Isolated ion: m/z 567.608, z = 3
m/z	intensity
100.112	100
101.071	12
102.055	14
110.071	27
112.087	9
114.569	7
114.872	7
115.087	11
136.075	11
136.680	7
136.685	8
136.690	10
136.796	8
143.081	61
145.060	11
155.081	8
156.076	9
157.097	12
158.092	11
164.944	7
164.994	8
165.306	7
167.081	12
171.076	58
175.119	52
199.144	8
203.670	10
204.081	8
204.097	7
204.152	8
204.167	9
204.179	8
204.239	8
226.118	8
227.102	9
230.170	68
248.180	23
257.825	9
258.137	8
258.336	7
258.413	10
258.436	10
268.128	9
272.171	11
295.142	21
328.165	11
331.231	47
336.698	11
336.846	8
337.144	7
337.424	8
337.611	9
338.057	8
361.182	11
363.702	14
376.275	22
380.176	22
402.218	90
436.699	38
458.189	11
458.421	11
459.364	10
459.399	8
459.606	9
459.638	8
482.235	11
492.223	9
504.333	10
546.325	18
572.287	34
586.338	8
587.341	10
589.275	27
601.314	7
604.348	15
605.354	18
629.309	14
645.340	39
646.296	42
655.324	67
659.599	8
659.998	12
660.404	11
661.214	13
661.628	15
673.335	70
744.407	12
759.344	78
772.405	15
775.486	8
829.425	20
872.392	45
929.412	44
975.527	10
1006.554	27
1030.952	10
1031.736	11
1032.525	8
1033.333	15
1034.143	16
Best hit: [TMT6plex]-GDP[Oxidation]GTVGP[Oxidation]P[Oxidation]GPMGER
Assignment confidence: 0.75
Peak labels:
b2 402.218
y7 759.344
b5 673.335
tag ion 230.170
b5-H2O 655.324
y1 175.119
y8 872.392
y9 929.412
y6 646.296
a5 645.340
y8(2+) 436.699
b4 572.287
y5 589.275
y7(2+) 380.176
y5(2+) 295.142
b7 829.425
b6 772.405
imm E 102.055
a6 744.407
y3 361.182
y1-NH3 158.092
y4 492.223
imm R-NH3 112.087
int. P[Oxidation]GP 268.128

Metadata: The sample was taken from Mus musculus. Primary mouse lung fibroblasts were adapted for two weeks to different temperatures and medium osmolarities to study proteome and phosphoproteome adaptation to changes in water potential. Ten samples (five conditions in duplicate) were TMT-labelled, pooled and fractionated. Recorded for this sample: material: primary lung fibroblasts; tmt channels: control, hypoosmotic, hyperosmotic, low temperature, high temperature (duplicates) mixed in one run. Protease for the digest: trypsin. Instrument and fragmentation method: Q Exactive, HCD.